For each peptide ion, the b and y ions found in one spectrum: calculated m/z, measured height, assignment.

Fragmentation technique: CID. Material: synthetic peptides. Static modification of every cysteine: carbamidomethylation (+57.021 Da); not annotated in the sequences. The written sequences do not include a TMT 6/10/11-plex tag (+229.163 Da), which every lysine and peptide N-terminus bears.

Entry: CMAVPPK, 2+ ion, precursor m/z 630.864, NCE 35
376.276|51 y1, 390.201|12 b1, 473.328|16 y2, 521.241|13 b2, 570.381|100 y3, 592.278|58 b3, 669.450|13 y4, 691.347|96 b4, 740.487|5 y5, 788.400|3 b5
871.527|6 y6, 885.452|2 b6

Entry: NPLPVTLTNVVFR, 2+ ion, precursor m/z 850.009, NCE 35
344.213|51 b1, 421.256|2 y3, 441.266|18 b2, 520.324|2 y4, 524.811|8 y9^2, 554.350|53 b3, 573.338|2 y10^2, 634.367|3 y5, 651.403|1 b4, 735.415|5 y6
750.471|12 b5, 949.547|12 y8, 964.603|5 b7, 1048.615|5 y9, 1065.651|3 b8, 1145.668|100 y10, 1179.693|3 b9, 1258.752|5 y11, 1278.762|4 b10, 1355.805|95 y12
1377.830|4 b11, 1524.899|4 b12

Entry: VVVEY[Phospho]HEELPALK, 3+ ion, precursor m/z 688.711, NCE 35
329.239|4 b1, 376.276|13 y1, 385.771|1 y5^2, 428.307|2 b2, 489.360|8 y2, 514.813|2 y7^2, 518.757|9 b6^2, 527.375|3 b3, 560.397|5 y3, 583.278|29 b7^2
647.800|100 b8^2, 656.418|34 b4, 657.450|90 y4, 704.857|71 y9^2, 752.868|6 b10^2, 770.534|10 y5, 788.387|9 b11^2, 844.929|5 b12^2, 868.447|2 y12^2, 899.576|10 y6
1028.619|2 y7, 1036.507|3 b6, 1407.676|1 b9

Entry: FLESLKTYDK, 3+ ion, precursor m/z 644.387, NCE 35
376.276|46 y1, 377.239|21 b1, 378.210|3 y4^2, 490.323|9 b2, 491.303|10 y2, 556.839|8 y5^2, 588.873|30 b6^2, 613.381|6 y6^2, 619.365|20 b3, 654.366|7 y3
656.897|29 y7^2, 706.397|9 b4, 721.419|20 y8^2, 755.414|17 y4, 778.442|100 b9^2, 819.481|5 b5, 1112.672|2 y5

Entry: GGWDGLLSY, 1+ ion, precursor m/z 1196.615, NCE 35
344.213|1 b2, 530.292|8 b3, 645.319|100 b4, 702.341|20 b5, 815.425|61 b6, 910.430|2 y8, 928.509|74 b7, 1015.541|42 b8

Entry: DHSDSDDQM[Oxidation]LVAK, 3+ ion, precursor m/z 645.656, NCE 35
345.197|1 b1, 376.276|26 y1, 403.754|3 y5^2, 443.691|2 b6^2, 447.313|100 y2, 467.783|6 y6^2, 482.256|2 b2, 501.204|8 b7^2, 546.381|55 y3, 565.233|24 b8^2
582.810|1 y8^2, 626.326|3 y9^2, 638.751|22 b9^2, 659.465|21 y4, 684.315|2 b4, 695.293|72 b10^2, 727.356|1 y11^2, 744.827|81 b11^2, 771.347|4 b5, 780.346|39 b12^2
806.501|4 y5, 886.374|2 b6, 934.559|2 y6, 1001.401|7 b7, 1129.459|3 b8

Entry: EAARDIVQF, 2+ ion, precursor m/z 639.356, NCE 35
294.145|3 y2, 329.198|5 b4^2, 359.213|8 b1, 386.711|48 b5^2, 430.250|5 b2, 443.253|10 b6^2, 492.787|21 b7^2, 501.287|9 b3, 506.297|1 y4, 556.817|100 b8^2
621.324|3 y5, 657.388|1 b4, 772.415|11 b5, 777.425|2 y6, 848.462|5 y7, 885.499|6 b6, 919.500|14 y8, 984.568|18 b7, 1112.626|2 b8

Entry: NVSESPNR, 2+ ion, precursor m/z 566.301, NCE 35
175.119|5 y1, 344.213|20 b1, 345.164|3 y6^2, 386.215|6 y3, 443.282|20 b2, 473.247|100 y4, 530.314|15 b3, 602.289|5 y5, 659.356|89 b4, 689.321|23 y6
746.388|48 b5, 788.390|12 y7, 843.441|2 b6, 957.484|15 b7

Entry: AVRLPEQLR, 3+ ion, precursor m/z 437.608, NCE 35
175.119|29 y1, 273.156|3 y4^2, 278.692|100 b3^2, 288.203|6 y2, 301.207|14 b1, 321.682|60 y5^2, 335.234|15 b4^2, 378.224|3 y6^2, 383.760|6 b5^2, 400.276|28 b2
416.262|44 y3, 448.282|82 b6^2, 505.809|7 y8^2, 512.311|86 b7^2, 545.304|24 y4, 556.377|4 b3, 568.853|60 b8^2, 642.357|94 y5, 755.441|22 y6, 895.556|2 b6
1023.615|5 b7